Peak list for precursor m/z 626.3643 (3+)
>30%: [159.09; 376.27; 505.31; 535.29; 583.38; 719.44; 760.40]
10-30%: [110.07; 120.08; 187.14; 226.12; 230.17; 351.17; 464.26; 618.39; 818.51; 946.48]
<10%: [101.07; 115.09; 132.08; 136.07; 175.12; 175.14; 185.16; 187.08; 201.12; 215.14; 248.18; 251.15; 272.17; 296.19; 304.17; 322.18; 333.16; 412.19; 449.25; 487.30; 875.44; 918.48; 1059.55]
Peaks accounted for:
- y1+ +K[TMT6plex], 376.27
- y2+ +E, 505.31
- y3+ +L, 618.39
- y4+ +T, 719.44
- y5+ +V, 818.51
- b3+ +NVH, 351.17
- b4+ +L, 464.26
- b5+ +A, 535.29
- b7+ +PQ, 760.40
- b8+ +W, 946.48
- b9+ +L, 1059.55
- y2-H2O+, 487.30
- b3-H2O+, 333.16
- a8+, 918.48
- int TL-CO, 187.14
- int VT, 201.12
- int TL, 215.14
- int PQ, 226.12
- int HL, 251.15
- int HLA, 322.18
- int PQW, 412.19
- immonium Q, 101.07
- immonium H, 110.07
- immonium W, 159.09
- tag ion, 230.17
Ranking:
1. NVHLAPQWLVTLEK[TMT6plex] [confident]
Mods: a TMT 6/10/11-plex tag on K14 | Elemental formula: C85[13C]4H142N21[15N]O22 | Calculated monoisotopic mass: 1876.0774 Da | Share of listed intensity explained: 82% | Backbone bonds with an ion: 10 of 13 | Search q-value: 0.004 | Stretches of unproven order: N1-H3, P6-Q7

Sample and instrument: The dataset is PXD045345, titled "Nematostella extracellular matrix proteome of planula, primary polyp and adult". Sample source (organism): Nematostella vectensis. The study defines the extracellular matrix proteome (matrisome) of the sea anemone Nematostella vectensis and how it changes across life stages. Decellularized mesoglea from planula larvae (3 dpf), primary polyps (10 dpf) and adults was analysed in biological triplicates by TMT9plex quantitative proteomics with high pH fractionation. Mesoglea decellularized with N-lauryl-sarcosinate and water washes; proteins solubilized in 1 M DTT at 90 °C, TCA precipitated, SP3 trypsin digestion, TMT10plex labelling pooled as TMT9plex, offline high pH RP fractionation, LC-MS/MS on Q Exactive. The digesting enzyme was trypsin. Source instrument: Q Exactive.